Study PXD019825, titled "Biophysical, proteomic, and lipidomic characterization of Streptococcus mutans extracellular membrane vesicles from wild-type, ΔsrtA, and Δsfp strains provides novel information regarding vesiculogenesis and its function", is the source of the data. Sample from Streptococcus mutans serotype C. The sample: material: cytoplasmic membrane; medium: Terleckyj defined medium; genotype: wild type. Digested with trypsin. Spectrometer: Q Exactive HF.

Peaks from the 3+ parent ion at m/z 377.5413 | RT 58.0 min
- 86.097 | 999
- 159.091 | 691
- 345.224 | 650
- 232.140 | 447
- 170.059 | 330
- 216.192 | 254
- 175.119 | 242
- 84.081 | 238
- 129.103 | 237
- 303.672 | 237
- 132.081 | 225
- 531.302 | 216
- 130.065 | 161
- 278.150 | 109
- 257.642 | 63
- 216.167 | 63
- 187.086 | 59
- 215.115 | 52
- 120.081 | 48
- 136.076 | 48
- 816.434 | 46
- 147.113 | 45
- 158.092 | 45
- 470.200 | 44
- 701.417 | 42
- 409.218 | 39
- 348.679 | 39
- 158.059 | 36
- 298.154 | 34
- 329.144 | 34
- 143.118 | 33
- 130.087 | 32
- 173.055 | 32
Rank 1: WKDGLWLGR - 0.99
Molecular formula: C54H79N15O12 | Mass error: -1.1 ppm | Cleavages seen: 5 of 8 | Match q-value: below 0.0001 | Source protein: 1,4-alpha-glucan branching enzyme GlgB (glgB, Q8DT52) | Neutral mass: 1129.602 Da | Residues whose order the peaks leave open: W1-K2, D3-L5
Assigned peaks:
- 86.097 | 999 "immonium L/I"
- 159.091 | 691 "immonium W"
- 345.224 | 650 "y3"
- 232.140 | 447 "y2"
- 170.059 | 330 "none"
- 216.192 | 254 "none"
- 175.119 | 242 "y1"
- 84.081 | 238 "immonium K-17"
- 129.103 | 237 "none"
- 303.672 | 237 "none"
- 132.081 | 225 "none"
- 531.302 | 216 "y4"
- 130.065 | 161 "none"
- 278.150 | 109 "none"
- 257.642 | 63 "y4-17(2+)"
- 216.167 | 63 "none"
- 187.086 | 59 "none"
- 215.115 | 52 "y2-17"
- 120.081 | 48 "none"
- 136.076 | 48 "none"
- 816.434 | 46 "y7"
- 147.113 | 45 "none"
- 158.092 | 45 "b2(2+)"
- 470.200 | 44 "b4-17"
- 701.417 | 42 "none"
- 409.218 | 39 "none"
- 348.679 | 39 "none"
- 158.059 | 36 "none"
- 298.154 | 34 "b2-17"
- 329.144 | 34 "none"
- 143.118 | 33 "none"
- 130.087 | 32 "none"
- 173.055 | 32 "internal DG"